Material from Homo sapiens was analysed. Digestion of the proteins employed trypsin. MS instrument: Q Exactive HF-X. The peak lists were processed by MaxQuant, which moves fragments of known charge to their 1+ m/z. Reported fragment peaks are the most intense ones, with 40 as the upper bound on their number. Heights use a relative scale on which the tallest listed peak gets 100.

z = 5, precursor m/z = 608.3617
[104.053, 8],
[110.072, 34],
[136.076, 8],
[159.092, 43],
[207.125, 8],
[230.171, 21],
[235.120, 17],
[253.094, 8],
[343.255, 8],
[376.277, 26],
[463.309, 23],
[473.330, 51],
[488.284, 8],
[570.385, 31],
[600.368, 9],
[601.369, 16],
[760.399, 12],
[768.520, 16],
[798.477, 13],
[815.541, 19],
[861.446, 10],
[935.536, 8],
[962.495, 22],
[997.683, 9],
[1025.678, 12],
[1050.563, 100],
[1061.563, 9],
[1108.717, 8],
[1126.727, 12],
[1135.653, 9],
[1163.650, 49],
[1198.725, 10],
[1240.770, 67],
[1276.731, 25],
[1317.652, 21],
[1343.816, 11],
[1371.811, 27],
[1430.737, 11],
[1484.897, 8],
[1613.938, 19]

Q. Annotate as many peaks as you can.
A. 1240.770 b7 | 473.330 y2 | 110.072 immonium H | 1371.811 b8 | 376.277 y1 | 230.171 cleaved tag | 815.541 b3 | 1613.938 b10 | 235.120 HP internal | 768.520 y5 | 1126.727 b6 | 1025.678 b5 | 1343.816 a8 | 997.683 a5 | 1135.653 b16++ | 104.053 immonium M | 1108.717 b6-H2O | 207.125 HP-CO internal | 1484.897 b9 | 343.255 b1

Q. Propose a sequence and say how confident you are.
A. (tmt)-LDK(tmt)PLTNMLEVVSHPHPVVPK(tmt)
Est. probability: 99%
Runners-up: nothing close